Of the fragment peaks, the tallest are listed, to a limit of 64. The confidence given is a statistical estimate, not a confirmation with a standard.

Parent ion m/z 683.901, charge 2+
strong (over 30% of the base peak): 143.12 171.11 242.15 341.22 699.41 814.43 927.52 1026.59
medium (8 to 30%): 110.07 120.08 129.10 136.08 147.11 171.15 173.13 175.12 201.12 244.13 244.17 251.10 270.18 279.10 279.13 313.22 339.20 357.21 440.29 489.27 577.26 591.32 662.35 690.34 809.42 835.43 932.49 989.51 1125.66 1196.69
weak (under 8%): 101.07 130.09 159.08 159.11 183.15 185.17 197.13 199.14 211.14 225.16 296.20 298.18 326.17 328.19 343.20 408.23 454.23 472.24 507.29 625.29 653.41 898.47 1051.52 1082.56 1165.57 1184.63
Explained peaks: {"y_6": 699.41, "b_3": 242.15, "b_2": 171.11, "b_4": 341.22, "a_2": 143.12, "y_9": 1026.59, "y_8": 927.52, "y_7": 814.43, "a_4": 313.22, "VAV internal": 270.18, "PIQ internal": 339.20, "y_4": 489.27, "y_10": 1125.66, "b_5": 440.29, "y_11": 1196.69, "VV-CO internal": 171.15, "y_1": 147.11, "y_1-H2O": 129.10, "VV internal": 199.14, "DPIQ internal": 454.23, "y_3-H2O": 343.20, "PI internal": 211.14, "y_4-NH3": 472.24, "immonium Q": 101.07, "PI-CO internal": 183.15, "IDP internal": 326.17, "VID internal": 328.19, "y_1-NH3": 130.09}
Match: AVAVVIDPIQS[Formyl]VK [0.85] or another sequence or form [0.15]
Modifications: formylation on S11 | Molecular formula: C62H107N15O19 | Calculated monoisotopic mass: 1365.7868 Da | Share of listed intensity explained: 65% | Source protein: MPN domain-containing protein (SMACR_01502, A0A8S8ZL55) | Precursor neutral mass: 1365.787 Da

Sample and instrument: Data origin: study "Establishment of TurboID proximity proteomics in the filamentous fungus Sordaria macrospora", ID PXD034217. The sample material stems from Sordaria macrospora. Sample conditions: material: mycelium; medium: Sordaria Westergaard's medium with 50 nM biotin and 40 mg/L arginine; time: 4 days growth; treatment: biotin boost 10 µM, 30 min; extract: biotin affinity purification (Strep-Tactin). Proteins were cut into peptides with trypsin. MS/MS acquired on Q Exactive HF. Fragment m/z values are singly charged equivalents where a charge could be assigned, and as recorded otherwise.